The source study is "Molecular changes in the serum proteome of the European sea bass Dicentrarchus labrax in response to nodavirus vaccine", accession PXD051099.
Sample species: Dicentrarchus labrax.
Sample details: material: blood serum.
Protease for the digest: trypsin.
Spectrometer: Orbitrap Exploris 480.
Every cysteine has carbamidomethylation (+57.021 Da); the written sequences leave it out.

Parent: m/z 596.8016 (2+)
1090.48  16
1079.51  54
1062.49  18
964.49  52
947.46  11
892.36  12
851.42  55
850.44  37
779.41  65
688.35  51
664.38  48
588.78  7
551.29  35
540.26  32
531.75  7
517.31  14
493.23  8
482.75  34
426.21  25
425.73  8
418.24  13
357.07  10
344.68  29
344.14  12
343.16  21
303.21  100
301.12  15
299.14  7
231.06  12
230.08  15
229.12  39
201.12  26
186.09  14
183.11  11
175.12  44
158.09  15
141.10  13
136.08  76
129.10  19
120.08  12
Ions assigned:
m/z 120.08: F immonium
m/z 158.09: y1-NH3
m/z 175.12: y1
m/z 186.09: int. NA
m/z 201.12: a2
m/z 229.12: b2
m/z 230.08: int. DN
m/z 303.21: y2
m/z 343.16: b3
m/z 418.24: y3
m/z 425.73: y7++
m/z 482.75: y8++
m/z 517.31: y4
m/z 531.75: y9-NH3++
m/z 540.26: y9++
m/z 664.38: y5
m/z 779.41: y6
m/z 850.44: y7
m/z 947.46: y8-NH3
m/z 964.49: y8
m/z 1062.49: y9-NH3
m/z 1079.51: y9
Candidate peptides:
  IDNADFVDKR (confident)
PTMs: none; Formula: C51H81N15O18; Precursor mass error: +0.2 ppm; Share of listed intensity explained: 62%; Backbone bonds with an ion: 9 of 9; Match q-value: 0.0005; Source protein: Sushi domain-containing protein (A0A8C4NNZ1); Termini: one end was not made by the enzyme; Residues whose order the peaks leave open: none